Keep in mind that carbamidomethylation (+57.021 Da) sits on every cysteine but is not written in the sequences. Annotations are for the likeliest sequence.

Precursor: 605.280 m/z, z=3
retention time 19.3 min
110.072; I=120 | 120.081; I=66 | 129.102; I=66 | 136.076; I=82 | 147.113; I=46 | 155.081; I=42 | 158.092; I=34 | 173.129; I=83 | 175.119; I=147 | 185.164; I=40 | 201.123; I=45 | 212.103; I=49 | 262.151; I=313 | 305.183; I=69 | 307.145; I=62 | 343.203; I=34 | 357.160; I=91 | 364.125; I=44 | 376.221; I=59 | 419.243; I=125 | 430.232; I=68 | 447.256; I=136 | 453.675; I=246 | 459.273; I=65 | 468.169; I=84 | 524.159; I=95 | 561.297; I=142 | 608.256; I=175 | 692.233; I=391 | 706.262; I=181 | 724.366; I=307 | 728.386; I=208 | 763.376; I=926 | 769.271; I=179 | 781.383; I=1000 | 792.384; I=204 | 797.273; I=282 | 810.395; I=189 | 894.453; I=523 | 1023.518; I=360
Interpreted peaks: y1 +K = 147.11, y3 +TG = 305.18, y4 +A = 376.22, y5 +A = 447.26, y6 +N = 561.30, y7 +Y = 724.37, y8 +G = 781.38, y9 +L = 894.45, y10 +E = 1023.52, y1-18 = 129.10, y5-17 = 430.23, y8-18 = 763.38, imm. Y = 136.08
Sequence: VM[Oxidation]ESNDVELGYNAATGK
Assignment confidence: 99%
Chemical formula: C75H120N20O30S
Monoisotopic mass: 1812.8200 Da
Cleavages seen: 9 of 16
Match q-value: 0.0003
Source protein: Uncharacterized protein (PPAR00522_LOCUS16355, A0A7S0YJP8)
Observed mass: 1812.818 Da
Stretches of unproven order: V1-V7, T15-G16

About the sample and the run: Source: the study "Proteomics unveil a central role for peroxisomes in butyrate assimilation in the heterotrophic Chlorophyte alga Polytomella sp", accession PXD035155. The sample derives from Polytomella sp. SAG 198.80. Experimental condition: strain: SAG 198.80; material: cells; medium: HBP medium with butyrate (1 gC/L); time: exponential growth phase. For digestion, trypsin was used. Acquisition instrument: Q Exactive HF.